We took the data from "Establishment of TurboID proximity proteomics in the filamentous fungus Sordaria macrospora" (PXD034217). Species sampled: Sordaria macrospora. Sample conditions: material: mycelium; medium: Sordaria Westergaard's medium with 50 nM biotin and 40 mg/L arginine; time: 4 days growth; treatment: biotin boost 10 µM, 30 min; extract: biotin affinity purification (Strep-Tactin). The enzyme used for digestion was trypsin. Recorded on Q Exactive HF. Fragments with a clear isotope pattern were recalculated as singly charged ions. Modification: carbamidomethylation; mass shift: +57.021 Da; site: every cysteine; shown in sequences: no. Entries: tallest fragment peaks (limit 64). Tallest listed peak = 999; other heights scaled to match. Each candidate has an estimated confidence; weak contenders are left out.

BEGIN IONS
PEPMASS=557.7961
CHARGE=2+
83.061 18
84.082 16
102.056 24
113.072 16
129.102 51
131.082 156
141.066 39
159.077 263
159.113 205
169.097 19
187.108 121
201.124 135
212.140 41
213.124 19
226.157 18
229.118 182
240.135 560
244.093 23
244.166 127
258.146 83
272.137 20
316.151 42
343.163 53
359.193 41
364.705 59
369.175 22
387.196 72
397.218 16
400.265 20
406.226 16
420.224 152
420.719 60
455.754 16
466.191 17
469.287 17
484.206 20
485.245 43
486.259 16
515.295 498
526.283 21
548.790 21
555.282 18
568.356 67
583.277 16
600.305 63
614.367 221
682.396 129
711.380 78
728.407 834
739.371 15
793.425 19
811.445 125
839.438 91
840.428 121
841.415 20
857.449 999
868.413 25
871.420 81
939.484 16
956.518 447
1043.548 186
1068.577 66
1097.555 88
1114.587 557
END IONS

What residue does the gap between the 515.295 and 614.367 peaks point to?
gap=99.072; residue=valine (V); residue mass=99.068

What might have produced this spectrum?
ASVENVS[Formyl]RPK
Match probability: 0.90

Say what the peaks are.
y7: 857.45
y6: 728.41
b3-H2O: 240.14
precursor: 1114.59
y4: 515.30
y8: 956.52
b2: 159.08
y5: 614.37
internal SV-CO: 159.11
y9: 1043.55
internal VE: 229.12
a2: 131.08
y7-H2O++: 420.22
internal VE-CO: 201.12
y2: 244.17
internal SV: 187.11
y7-NH3: 840.43
y7-H2O: 839.44
b3: 258.15
b8: 871.42
y6-NH3: 711.38
b6: 600.31
y7-NH3++: 420.72
y6++: 364.71
internal VEN: 343.16
y1-H2O: 129.10
internal NVS[Formyl]R: 485.25
internal SVE: 316.15
b2-H2O: 141.07
immonium E: 102.06
internal EN: 244.09
b4-H2O: 369.18
precursor-H2O++: 548.79
internal S[Formyl]R: 272.14
y3: 400.27
b5-NH3: 484.21
internal SV-H2O: 169.10
y2-H2O: 226.16
b6-NH3: 583.28
immonium K-NH3: 84.08
y8-NH3: 939.48